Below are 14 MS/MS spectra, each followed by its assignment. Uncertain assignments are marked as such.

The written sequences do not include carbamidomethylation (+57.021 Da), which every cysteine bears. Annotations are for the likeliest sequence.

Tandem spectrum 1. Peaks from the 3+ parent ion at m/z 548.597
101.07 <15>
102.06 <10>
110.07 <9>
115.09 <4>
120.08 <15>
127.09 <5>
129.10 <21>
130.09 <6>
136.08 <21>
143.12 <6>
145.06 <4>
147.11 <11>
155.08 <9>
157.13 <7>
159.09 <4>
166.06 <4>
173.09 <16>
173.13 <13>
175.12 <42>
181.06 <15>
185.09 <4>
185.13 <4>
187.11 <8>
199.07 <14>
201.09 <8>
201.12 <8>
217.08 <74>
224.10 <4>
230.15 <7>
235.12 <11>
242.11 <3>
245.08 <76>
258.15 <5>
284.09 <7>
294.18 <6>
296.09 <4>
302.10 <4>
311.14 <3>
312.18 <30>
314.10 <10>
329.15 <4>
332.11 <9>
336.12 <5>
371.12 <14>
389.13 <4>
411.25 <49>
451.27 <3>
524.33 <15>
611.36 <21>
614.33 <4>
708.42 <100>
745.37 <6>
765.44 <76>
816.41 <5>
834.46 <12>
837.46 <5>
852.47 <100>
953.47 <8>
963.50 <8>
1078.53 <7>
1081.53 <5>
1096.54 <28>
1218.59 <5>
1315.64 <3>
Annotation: [(175.12, "y1"), (451.27, "y3"), (614.33, "y4"), (745.37, "y5"), (816.41, "y6"), (953.47, "y7"), (1081.53, "y8"), (1218.59, "y9"), (1315.64, "y10"), (201.09, "b2"), (329.15, "b3"), (311.14, "b3-H2O"), (173.09, "a2"), (101.07, "imm. Q"), (102.06, "imm. E"), (110.07, "imm. H"), (136.08, "imm. Y")]
Suggested sequence: AEQPHQHAMYYLR
Chance of being right: 0.90
Could also be: none

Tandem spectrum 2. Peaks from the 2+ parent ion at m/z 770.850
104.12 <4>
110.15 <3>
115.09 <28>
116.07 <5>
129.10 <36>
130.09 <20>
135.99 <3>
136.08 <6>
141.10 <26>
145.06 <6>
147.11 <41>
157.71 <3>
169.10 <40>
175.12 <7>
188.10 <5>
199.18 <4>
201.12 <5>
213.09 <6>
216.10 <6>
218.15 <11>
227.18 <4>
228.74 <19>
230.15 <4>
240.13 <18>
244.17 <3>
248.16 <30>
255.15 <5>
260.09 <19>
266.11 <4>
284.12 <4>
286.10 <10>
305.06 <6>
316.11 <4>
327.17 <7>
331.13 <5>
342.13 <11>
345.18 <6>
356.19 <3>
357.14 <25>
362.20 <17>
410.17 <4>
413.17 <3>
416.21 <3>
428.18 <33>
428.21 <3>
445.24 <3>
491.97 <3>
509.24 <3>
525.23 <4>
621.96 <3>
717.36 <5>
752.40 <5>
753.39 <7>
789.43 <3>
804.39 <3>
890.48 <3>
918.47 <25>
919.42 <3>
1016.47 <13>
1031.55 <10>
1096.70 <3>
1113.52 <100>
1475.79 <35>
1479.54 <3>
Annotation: [(147.11, "y1"), (218.15, "y2"), (717.36, "y6"), (804.39, "y7"), (919.42, "y8"), (1016.47, "y9"), (1113.52, "y10"), (145.06, "b2"), (260.09, "b3"), (357.14, "b4"), (428.18, "b5"), (525.23, "b6"), (129.10, "y1-H2O"), (130.09, "y1-NH3"), (201.12, "y2-NH3"), (410.17, "b5-H2O"), (284.12, "DPA internal")]
Suggested sequence: SGDPAPPDSPSWEAK
Chance of being right: 0.99
Could also be: none

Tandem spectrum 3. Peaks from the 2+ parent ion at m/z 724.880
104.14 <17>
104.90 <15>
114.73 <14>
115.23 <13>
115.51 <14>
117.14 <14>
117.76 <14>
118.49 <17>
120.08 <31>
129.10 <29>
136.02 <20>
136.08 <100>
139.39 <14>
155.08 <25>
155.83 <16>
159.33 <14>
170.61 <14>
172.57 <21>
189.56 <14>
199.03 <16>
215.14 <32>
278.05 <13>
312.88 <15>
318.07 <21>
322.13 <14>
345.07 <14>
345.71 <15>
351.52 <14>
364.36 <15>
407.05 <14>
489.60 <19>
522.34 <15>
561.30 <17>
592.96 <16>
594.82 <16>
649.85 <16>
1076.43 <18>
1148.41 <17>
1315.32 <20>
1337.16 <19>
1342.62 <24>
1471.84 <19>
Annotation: [(561.30, "y4")]
Suggested sequence: KLMESLDAETRR
Chance of being right: 0.60
Could also be: none

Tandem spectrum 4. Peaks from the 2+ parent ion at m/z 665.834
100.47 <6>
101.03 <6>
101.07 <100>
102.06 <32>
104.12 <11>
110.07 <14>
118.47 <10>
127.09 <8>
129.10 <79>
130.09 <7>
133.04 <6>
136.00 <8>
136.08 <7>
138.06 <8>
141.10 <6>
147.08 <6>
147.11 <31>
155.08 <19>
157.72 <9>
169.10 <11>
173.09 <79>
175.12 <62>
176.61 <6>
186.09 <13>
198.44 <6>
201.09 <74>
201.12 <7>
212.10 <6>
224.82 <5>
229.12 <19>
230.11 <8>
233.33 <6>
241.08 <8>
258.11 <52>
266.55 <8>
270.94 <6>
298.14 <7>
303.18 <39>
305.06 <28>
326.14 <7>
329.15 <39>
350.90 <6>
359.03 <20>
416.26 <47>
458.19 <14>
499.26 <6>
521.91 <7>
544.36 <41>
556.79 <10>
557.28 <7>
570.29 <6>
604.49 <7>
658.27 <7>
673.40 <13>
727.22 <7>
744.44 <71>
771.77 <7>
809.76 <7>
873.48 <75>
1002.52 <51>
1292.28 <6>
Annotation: [(175.12, "y1"), (303.18, "y2"), (416.26, "y3"), (544.36, "y4"), (673.40, "y5"), (744.44, "y6"), (873.48, "y7"), (1002.52, "y8"), (201.09, "b2"), (329.15, "b3"), (458.19, "b4"), (658.27, "b6"), (556.79, "y9-H2O++"), (557.28, "y9-NH3++"), (173.09, "a2"), (230.11, "EQ-CO internal"), (258.11, "EQ internal"), (101.07, "imm. Q"), (102.06, "imm. E")]
Suggested sequence: AEQEEAEKLQR
Chance of being right: 0.99
Could also be: none

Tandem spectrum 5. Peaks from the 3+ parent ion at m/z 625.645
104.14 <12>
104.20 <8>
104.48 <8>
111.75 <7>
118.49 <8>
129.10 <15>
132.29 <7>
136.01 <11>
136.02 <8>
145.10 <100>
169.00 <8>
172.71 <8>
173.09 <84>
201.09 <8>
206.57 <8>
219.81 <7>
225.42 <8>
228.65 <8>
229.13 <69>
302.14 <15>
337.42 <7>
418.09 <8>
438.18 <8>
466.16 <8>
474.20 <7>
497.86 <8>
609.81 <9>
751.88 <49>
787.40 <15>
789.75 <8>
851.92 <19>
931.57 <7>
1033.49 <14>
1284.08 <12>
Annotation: [(1033.49, "y11"), (609.81, "y13++"), (751.88, "y17++"), (787.40, "y18++"), (851.92, "y19++"), (173.09, "b2"), (302.14, "b3"), (129.10, "y1-H2O"), (145.10, "a2"), (201.09, "AE internal")]
Suggested sequence: TAEAGGVAGKGQDGSGGKAEK
Chance of being right: 0.90
Could also be: none

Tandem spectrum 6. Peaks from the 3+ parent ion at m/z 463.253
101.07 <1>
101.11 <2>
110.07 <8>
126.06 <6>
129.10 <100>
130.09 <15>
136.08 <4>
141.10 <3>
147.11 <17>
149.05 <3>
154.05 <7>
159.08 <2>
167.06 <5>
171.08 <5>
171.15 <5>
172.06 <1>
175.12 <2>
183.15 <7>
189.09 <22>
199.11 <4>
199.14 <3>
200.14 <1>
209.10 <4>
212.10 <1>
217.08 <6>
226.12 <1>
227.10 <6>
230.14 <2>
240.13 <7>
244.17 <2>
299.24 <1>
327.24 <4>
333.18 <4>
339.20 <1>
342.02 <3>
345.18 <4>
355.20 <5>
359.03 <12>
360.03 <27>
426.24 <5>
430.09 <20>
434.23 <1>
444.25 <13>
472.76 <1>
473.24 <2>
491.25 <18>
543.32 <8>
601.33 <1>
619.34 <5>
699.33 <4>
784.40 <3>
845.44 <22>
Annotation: [(147.11, "y1"), (333.18, "y3"), (434.23, "y4"), (491.25, "y5"), (619.34, "y6"), (845.44, "y8"), (472.76, "y9++"), (217.08, "b2"), (345.18, "b3"), (444.25, "b4"), (543.32, "b5"), (129.10, "y1-H2O"), (130.09, "y1-NH3"), (209.10, "y4-NH3++"), (473.24, "y5-H2O"), (601.33, "y6-H2O"), (426.24, "b4-H2O"), (189.09, "a2"), (327.24, "KVV internal"), (355.20, "PEK internal"), (101.11, "imm. K")]
Suggested sequence: SEKVVPEKGTADK
Chance of being right: 0.99
Could also be: none

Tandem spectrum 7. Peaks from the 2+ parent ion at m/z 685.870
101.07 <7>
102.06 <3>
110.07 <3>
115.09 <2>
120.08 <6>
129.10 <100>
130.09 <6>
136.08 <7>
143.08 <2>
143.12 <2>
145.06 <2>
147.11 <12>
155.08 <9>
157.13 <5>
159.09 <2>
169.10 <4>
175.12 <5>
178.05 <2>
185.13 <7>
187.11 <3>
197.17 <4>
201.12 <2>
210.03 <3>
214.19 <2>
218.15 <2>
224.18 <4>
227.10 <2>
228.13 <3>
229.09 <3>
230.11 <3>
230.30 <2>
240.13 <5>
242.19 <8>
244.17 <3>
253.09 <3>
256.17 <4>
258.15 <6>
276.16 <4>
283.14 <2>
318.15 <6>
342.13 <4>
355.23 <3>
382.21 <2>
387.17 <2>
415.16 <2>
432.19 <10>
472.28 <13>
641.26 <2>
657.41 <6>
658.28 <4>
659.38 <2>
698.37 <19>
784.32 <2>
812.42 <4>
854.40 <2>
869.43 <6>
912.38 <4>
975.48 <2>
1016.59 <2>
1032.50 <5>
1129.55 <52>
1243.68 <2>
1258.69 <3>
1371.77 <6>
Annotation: [(147.11, "y1"), (276.16, "y2"), (472.28, "y4"), (698.37, "y6"), (812.42, "y7"), (975.48, "y8"), (1032.50, "y9"), (1129.55, "y10"), (242.19, "b2"), (129.10, "y1-H2O"), (130.09, "y1-NH3"), (258.15, "y2-H2O"), (224.18, "b2-H2O"), (214.19, "a2"), (318.15, "PGY internal"), (432.19, "PGYN internal"), (658.28, "PGYNPE internal"), (102.06, "imm. E"), (136.08, "imm. Y")]
Suggested sequence: KIPGYNPEPVEK
Chance of being right: 0.99
Could also be: none

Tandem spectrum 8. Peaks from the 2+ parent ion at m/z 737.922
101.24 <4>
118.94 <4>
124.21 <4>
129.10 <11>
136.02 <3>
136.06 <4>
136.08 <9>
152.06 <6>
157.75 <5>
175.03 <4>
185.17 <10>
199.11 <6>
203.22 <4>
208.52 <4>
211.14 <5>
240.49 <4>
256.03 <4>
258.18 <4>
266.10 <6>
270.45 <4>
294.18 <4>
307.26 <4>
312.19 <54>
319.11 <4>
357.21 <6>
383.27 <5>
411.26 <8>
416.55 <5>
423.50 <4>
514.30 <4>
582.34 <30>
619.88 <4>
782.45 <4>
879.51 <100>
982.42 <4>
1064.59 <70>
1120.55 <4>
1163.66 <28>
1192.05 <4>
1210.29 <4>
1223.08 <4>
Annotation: [(582.34, "y6"), (782.45, "y8"), (879.51, "y9"), (1064.59, "y11"), (1163.66, "y12"), (199.11, "b2"), (312.19, "b3"), (411.26, "b4"), (294.18, "b3-H2O"), (383.27, "a4"), (211.14, "PI internal")]
Suggested sequence: TPIVGQPSIPGGPVR
Chance of being right: 0.90
Could also be: none

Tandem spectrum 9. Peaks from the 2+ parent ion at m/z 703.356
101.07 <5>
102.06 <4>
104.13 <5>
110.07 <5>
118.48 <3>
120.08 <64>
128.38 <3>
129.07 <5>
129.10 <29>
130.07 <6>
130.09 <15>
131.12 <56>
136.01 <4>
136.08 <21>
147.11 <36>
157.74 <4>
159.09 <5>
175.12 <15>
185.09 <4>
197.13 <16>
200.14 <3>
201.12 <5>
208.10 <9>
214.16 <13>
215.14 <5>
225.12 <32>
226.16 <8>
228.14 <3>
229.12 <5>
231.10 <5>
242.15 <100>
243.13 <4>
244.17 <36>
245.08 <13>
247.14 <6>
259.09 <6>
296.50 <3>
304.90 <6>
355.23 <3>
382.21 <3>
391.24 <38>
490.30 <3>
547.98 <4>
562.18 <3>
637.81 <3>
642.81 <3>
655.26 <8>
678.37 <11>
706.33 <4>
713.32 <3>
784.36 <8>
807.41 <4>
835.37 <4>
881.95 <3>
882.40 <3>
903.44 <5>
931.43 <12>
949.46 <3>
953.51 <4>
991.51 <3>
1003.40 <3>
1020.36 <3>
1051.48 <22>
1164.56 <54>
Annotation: [(147.11, "y1"), (244.17, "y2"), (391.24, "y3"), (490.30, "y4"), (678.37, "y6"), (807.41, "y7"), (1051.48, "y9"), (1164.56, "y10"), (242.15, "b2"), (355.23, "b3"), (129.10, "y1-H2O"), (130.09, "y1-NH3"), (226.16, "y2-H2O"), (637.81, "y11-H2O++"), (225.12, "b2-NH3"), (214.16, "a2"), (201.12, "ID-CO internal"), (229.12, "ID internal"), (231.10, "EE-CO internal"), (245.08, "DE internal"), (247.14, "VF internal"), (259.09, "EE internal"), (101.07, "imm. Q"), (102.06, "imm. E"), (120.08, "imm. F")]
Suggested sequence: IQIDEEGMVFPK
Chance of being right: 0.99
Could also be: none

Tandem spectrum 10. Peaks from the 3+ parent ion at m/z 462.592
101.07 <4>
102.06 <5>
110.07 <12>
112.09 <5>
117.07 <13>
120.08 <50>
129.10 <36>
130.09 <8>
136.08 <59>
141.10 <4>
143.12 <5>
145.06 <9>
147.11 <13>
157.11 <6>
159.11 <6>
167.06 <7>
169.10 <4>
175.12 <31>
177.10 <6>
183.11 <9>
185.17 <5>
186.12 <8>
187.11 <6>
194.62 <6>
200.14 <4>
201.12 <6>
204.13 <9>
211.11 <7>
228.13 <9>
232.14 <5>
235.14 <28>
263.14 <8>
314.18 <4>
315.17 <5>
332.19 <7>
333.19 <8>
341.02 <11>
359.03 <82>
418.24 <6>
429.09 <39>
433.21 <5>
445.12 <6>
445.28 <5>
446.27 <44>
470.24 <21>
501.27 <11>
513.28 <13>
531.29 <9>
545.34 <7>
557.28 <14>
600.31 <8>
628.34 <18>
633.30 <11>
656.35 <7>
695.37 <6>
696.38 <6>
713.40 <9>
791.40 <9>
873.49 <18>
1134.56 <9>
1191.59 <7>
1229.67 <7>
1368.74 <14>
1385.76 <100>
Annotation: [(175.12, "y1"), (232.14, "y2"), (194.62, "y3++"), (873.49, "y8"), (1229.67, "y11"), (513.28, "b4"), (600.31, "b5"), (713.40, "b6"), (157.11, "y1-H2O"), (557.28, "y5-NH3"), (656.35, "y6-NH3"), (1385.76, "p"), (101.07, "imm. Q"), (102.06, "imm. E"), (112.09, "imm. R-NH3")]
Suggested sequence: RQLDSIVGERGR
Chance of being right: 0.90
Could also be: none

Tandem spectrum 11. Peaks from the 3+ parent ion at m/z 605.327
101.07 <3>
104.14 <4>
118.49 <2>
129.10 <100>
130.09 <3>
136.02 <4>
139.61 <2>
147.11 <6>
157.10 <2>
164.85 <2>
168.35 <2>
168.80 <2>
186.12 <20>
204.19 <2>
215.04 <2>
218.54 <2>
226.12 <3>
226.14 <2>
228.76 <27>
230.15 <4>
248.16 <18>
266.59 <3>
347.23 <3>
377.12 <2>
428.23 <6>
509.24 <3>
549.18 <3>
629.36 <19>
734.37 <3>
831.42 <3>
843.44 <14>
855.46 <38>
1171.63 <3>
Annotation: [(147.11, "y1"), (248.16, "y2"), (347.23, "y3"), (629.36, "y6"), (855.46, "y8"), (428.23, "y8++"), (843.44, "y17++"), (230.15, "b2"), (831.42, "b9"), (734.37, "b15++"), (129.10, "y1-H2O"), (130.09, "y1-NH3"), (509.24, "PEPNA internal")]
Suggested sequence: KTEAATTAGKPEPNAVTK
Chance of being right: 0.90
Could also be: none

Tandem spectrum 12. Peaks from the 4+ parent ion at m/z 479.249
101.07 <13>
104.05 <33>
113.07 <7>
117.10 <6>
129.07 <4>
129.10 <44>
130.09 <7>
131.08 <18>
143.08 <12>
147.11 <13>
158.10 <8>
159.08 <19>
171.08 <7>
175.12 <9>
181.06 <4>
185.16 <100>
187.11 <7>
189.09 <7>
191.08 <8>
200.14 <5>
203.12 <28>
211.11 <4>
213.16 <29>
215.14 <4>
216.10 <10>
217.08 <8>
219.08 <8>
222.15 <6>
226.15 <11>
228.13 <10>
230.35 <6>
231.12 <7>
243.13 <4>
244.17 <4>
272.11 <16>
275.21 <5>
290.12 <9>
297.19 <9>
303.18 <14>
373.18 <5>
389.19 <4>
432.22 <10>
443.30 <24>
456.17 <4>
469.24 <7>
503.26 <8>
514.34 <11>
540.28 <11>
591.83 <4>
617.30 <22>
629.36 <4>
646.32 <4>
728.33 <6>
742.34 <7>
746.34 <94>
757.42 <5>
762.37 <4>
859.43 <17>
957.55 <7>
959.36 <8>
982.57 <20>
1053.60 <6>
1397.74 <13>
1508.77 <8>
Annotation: [(147.11, "y1"), (275.21, "y2"), (443.30, "y4"), (222.15, "y4++"), (514.34, "y5"), (629.36, "y6"), (757.42, "y7"), (982.57, "y9"), (1053.60, "y10"), (591.83, "y11++"), (1397.74, "y13"), (159.08, "b2"), (290.12, "b3"), (389.19, "b4"), (129.10, "y1-H2O"), (130.09, "y1-NH3"), (1508.77, "y14-NH3"), (272.11, "b3-H2O"), (131.08, "a2"), (297.19, "APK internal"), (469.24, "PKQD internal"), (540.28, "PKQDA internal"), (101.07, "imm. Q"), (104.05, "imm. M")]
Suggested sequence: ASMVQSQEAPKQDAPAKK
Chance of being right: 0.99
Could also be: none

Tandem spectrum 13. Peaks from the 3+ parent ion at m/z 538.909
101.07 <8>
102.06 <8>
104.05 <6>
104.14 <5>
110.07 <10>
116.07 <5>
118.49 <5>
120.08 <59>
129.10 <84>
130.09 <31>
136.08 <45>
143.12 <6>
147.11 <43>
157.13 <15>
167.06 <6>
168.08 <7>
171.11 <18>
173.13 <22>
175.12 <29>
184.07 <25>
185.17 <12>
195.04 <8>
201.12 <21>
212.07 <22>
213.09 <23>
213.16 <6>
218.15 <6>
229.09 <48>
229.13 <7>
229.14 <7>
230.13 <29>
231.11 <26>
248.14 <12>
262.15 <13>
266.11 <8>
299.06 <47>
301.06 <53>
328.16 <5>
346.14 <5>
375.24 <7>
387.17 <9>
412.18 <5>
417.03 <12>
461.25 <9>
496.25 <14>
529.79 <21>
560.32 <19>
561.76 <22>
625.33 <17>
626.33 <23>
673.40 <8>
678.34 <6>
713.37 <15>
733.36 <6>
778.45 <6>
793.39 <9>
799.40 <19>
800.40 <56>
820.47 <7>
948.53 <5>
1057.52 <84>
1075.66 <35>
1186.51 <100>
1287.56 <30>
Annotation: [(147.11, "y1"), (1186.51, "y9"), (1287.56, "y10"), (229.09, "b2"), (328.16, "b3"), (129.10, "y1-H2O"), (130.09, "y1-NH3"), (212.07, "b2-NH3"), (412.18, "b4-NH3"), (102.06, "imm. E"), (104.05, "imm. M"), (136.08, "imm. Y")]
Suggested sequence: NNVTPDMEEM(+15.99)YKK
Chance of being right: 0.50
Could also be: NNVTPDM(+15.99)EEMYKK (prob. 0.40)
Too few site-determining ions to place the modification firmly.

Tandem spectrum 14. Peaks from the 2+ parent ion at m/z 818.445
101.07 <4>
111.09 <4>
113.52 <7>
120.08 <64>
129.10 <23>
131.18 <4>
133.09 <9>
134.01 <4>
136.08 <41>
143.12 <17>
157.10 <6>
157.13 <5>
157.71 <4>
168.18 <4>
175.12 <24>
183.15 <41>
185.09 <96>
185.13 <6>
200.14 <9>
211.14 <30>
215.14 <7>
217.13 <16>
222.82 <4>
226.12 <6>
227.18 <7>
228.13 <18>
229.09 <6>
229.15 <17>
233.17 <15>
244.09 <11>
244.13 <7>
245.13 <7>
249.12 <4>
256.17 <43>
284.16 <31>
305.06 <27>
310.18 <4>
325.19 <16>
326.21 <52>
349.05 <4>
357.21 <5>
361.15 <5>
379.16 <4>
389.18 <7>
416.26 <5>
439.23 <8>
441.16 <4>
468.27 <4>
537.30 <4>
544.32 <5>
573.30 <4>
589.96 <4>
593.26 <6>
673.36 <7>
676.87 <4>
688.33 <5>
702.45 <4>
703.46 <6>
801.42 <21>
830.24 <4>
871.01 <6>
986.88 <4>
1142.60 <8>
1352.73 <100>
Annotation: [(175.12, "y1"), (416.26, "y3"), (544.32, "y4"), (673.36, "y5"), (801.42, "y6"), (1142.60, "y9"), (1352.73, "y11"), (676.87, "y11++"), (185.09, "b2"), (284.16, "b3"), (157.10, "a2"), (256.17, "a3"), (325.19, "PLN internal"), (439.23, "PLNN internal"), (101.07, "imm. Q")]
Suggested sequence: (+42.01)-AAVPLNNLQEQLQR
Chance of being right: 0.99
Could also be: none

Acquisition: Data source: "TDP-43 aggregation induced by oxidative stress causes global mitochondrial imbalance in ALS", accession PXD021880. Source species: Mus musculus. The proteins were cleaved with trypsin. The mass spectrometer was Q Exactive HF. Fragment peaks have been charge-reduced to 1+ wherever their charge could be determined.